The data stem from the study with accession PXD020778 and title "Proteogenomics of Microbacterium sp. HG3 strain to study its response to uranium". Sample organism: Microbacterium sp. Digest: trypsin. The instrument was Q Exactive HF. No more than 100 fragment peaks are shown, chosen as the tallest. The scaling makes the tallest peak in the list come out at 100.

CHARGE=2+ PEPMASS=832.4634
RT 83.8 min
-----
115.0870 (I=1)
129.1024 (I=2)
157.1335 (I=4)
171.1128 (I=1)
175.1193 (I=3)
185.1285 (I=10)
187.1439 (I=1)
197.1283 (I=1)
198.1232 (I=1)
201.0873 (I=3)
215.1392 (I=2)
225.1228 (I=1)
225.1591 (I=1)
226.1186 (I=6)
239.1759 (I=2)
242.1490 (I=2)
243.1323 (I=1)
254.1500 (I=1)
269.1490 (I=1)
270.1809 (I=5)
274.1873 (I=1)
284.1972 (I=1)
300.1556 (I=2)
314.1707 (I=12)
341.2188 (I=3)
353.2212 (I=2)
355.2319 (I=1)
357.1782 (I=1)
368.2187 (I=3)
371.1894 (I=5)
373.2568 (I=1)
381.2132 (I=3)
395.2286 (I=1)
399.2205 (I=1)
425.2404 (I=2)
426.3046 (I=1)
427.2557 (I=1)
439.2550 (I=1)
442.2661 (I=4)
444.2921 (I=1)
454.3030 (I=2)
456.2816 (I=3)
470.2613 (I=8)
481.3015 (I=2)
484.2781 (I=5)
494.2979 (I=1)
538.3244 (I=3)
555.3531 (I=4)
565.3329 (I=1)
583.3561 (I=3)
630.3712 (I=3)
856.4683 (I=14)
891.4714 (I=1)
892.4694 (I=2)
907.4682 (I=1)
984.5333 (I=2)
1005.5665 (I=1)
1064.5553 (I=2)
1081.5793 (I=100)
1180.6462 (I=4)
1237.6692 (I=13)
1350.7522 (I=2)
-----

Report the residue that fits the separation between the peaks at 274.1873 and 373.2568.
The step is 99.0695; valine (V) has residue mass 99.0684 and matches it.

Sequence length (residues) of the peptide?
The peptide has 15 residues.

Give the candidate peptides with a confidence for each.
1. LAELGVPQPEWAVVR 99%

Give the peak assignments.
175.12 [y1] | 274.19 [y2] | 373.26 [y3] | 444.29 [y4] | 630.37 [y5] | 856.47 [y7] | 984.53 [y8] | 1081.58 [y9] | 1180.65 [y10] | 1237.67 [y11] | 1350.75 [y12] | 185.13 [b2] | 314.17 [b3] | 427.26 [b4] | 484.28 [b5] | 1064.56 [y9-NH3] | 565.33 [b6-H2O] | 157.13 [a2] | 456.28 [a5] | 171.11 [int. LG] | 197.13 [int. VP] | 198.12 [int. PQ-CO] | 201.09 [int. AE] | 215.14 [int. EL-CO] | 225.12 [int. EL-H2O] | 226.12 [int. PQ] | 243.13 [int. EL] | 254.15 [int. GVP] | 270.18 [int. LGV] | 300.16 [int. ELG]

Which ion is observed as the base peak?
For m/z 1081.5793, the assignment is y9: the last 9 residues (PQPEWAVVR), charge 1+.

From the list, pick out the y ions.
y1, y2, y3, y4, y5, y7, y8, y9, y10, y11 and y12.